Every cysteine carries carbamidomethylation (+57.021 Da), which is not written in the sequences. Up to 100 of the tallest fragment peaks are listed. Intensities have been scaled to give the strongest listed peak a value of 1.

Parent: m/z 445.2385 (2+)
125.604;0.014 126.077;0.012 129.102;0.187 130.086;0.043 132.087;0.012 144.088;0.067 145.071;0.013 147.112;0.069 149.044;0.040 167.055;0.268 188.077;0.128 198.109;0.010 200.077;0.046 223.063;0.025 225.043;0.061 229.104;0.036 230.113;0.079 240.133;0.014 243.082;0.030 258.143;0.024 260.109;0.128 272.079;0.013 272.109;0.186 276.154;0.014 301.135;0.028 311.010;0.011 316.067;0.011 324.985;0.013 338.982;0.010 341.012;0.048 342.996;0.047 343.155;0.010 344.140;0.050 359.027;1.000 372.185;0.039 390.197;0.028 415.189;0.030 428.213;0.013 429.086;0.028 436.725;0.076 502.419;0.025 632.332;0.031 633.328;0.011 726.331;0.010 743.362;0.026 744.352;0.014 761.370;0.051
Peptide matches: {"KENKNEK": "probable"}
Theoretical neutral mass: 888.4665 Da
Mass error: -4.5 ppm
Matched intensity: 20%
Bonds covered: 6 of 6
Protein: Protein S100-A9 (S100A9, P06702)
Measured neutral mass: 888.462 Da
What each peak is: 147.112 [y1]; 276.154 [y2]; 390.197 [y3]; 632.332 [y5]; 761.370 [y6]; 258.143 [b2]; 372.185 [b3]; 743.362 [b6]; 129.102 [y1-18]; 130.086 [y1-17]; 744.352 [y6-17]; 240.133 [b2-18]; 726.331 [b6-17]; 436.725 [precursor-17^2]

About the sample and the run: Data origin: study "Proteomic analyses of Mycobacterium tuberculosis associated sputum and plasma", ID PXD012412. Species listed for the study: Mycobacterium tuberculosis and Homo sapiens. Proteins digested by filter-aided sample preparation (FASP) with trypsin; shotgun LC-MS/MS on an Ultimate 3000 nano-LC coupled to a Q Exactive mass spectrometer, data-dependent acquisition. enzyme=trypsin. Fragmentation by HCD; spectra measured on Q Exactive.